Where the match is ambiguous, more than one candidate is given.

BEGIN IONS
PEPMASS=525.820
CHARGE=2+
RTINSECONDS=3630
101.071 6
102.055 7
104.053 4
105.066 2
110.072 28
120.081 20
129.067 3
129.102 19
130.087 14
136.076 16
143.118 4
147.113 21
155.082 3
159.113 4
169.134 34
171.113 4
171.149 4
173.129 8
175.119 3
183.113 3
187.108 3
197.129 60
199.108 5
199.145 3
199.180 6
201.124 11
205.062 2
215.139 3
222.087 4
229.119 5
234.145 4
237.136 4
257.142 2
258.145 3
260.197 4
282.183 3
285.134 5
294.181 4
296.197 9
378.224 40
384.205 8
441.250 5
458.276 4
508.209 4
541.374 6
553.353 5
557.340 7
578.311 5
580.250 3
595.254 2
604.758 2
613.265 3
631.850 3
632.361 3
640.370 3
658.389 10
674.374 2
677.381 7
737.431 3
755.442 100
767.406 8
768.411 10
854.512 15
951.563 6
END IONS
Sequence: VPVPTVVRPS 0.99
Chemical formula: C48H83N13O13
Monoisotopic mass: 1049.6233 Da
Explained intensity: 55%
Bond coverage: 6 of 9
From protein: Formin-like protein 1 (Fmnl1, Q9JL26)
Protein's organism: Mus musculus
Precursor neutral mass: 1049.625 Da
Termini: one end was not made by the enzyme
Order not shown by the fragments: V7-S10
Ion assignments: 169.13 = a2, 171.11 = PT-CO internal, 171.15 = VV-CO internal, 173.13 = TV-CO internal, 183.11 = TV-H2O internal, 197.13 = b2, 199.11 = PT internal, 199.15 = VV internal, 201.12 = TV internal, 294.18 = PVP internal, 296.20 = b3, 378.22 = y7²⁺, 441.25 = y4-NH3, 458.28 = y4, 557.34 = y5, 658.39 = y6, 737.43 = y7-H2O, 755.44 = y7, 854.51 = y8, 951.56 = y9

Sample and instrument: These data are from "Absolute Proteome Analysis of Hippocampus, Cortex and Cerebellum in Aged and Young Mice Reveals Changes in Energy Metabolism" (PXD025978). Origin (species): Mus musculus. Sample details: strain: C57BL/10J; extract: SDS lysate, MED FASP LysC and trypsin digest. Digestion enzyme: trypsin. Peptides were fragmented with HCD and the spectra were recorded on Q Exactive HF.